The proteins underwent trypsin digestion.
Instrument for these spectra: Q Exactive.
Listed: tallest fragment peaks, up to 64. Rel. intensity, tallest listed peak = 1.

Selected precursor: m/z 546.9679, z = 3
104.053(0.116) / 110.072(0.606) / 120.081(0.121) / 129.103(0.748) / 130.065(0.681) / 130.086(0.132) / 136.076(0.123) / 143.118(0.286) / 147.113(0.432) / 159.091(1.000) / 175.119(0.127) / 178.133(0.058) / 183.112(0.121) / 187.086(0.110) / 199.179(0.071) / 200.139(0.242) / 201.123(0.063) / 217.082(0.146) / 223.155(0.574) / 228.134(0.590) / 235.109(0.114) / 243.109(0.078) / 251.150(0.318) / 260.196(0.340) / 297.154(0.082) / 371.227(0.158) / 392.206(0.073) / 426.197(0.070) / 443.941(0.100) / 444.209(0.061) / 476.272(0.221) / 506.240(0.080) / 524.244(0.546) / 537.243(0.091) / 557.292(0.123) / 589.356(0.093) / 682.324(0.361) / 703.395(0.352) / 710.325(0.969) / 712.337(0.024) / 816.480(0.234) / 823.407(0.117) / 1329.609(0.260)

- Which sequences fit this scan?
  HIGTDWILNLSELK - almost certain

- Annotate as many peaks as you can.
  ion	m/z
immonium H	110.072
y1-H2O	129.103
y1-NH3	130.086
y1	147.113
immonium W	159.091
internal LS-H2O	183.112
internal LN-CO	200.139
internal LS	201.123
internal TD	217.082
a2	223.155
internal LN	228.134
b2	251.150
y2	260.196
y3-H2O	371.227
internal NLSE	444.209
y4	476.272
b5-H2O	506.240
b5	524.244
y5	589.356
a6	682.324
y6	703.395
b6	710.325
y7	816.480
b7	823.407

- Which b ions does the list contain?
  b2, b5, b6 and b7.

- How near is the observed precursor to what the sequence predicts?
  Using the theoretical m/z of 546.9665, one obtains an error of +2.5 ppm.

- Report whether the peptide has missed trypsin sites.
  No.

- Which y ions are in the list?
  y1, y2, y4, y5, y6 and y7.